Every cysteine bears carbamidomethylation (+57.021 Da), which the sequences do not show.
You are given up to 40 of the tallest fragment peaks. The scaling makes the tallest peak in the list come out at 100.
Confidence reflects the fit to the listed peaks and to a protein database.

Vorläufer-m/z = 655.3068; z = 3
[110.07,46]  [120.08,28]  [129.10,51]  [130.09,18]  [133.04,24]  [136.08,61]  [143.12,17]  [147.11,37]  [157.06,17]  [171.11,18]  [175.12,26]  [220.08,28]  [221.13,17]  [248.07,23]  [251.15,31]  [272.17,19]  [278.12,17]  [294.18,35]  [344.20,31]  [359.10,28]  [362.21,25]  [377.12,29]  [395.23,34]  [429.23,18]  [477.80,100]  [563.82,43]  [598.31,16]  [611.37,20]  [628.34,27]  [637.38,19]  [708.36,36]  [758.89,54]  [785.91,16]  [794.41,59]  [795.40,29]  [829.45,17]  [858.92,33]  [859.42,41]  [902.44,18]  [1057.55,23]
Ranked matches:
1. CSEATCEGN[Deamidated]NVISLRPR - 0.90
2. CSEATCEGNN[Deamidated]VISLRPR - 0.05
The doubt is over which residue is modified.
Theoretical neutral mass: 1962.8888 Da; Precursor error: +5.0 ppm; Bonds covered: 10 of 16; Source protein: Mucin-5AC (MUC5AC, P98088); Position in protein: 4870-4886; Stretches of unproven order: G8-N9, N10-R15
Fragment annotation (top candidate):
[110.07,46][?]  [120.08,28][?]  [129.10,51][?]  [130.09,18][?]  [133.04,24][a1]  [136.08,61][?]  [143.12,17][?]  [147.11,37][?]  [157.06,17][?]  [171.11,18][?]  [175.12,26][y1]  [220.08,28][a2]  [221.13,17][?]  [248.07,23][b2]  [251.15,31][?]  [272.17,19][y2]  [278.12,17][?]  [294.18,35][?]  [344.20,31][?]  [359.10,28][b3-H2O]  [362.21,25][?]  [377.12,29][b3]  [395.23,34][?]  [429.23,18][?]  [477.80,100][y8^2]  [563.82,43][y10^2]  [598.31,16][?]  [611.37,20][y5-NH3]  [628.34,27][y11^2]  [637.38,19][?]  [708.36,36][y12^2]  [758.89,54][y13^2]  [785.91,16][y14-NH3^2]  [794.41,59][y14^2]  [795.40,29][?]  [829.45,17][?]  [858.92,33][y15^2]  [859.42,41][y15^2+i]  [902.44,18][y16^2]  [1057.55,23][?]

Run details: The sample comes from Homo sapiens. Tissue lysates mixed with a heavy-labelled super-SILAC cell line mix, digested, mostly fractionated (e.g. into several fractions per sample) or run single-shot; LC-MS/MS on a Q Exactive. Experimental condition: material: cell line. Fragmentation technique: HCD.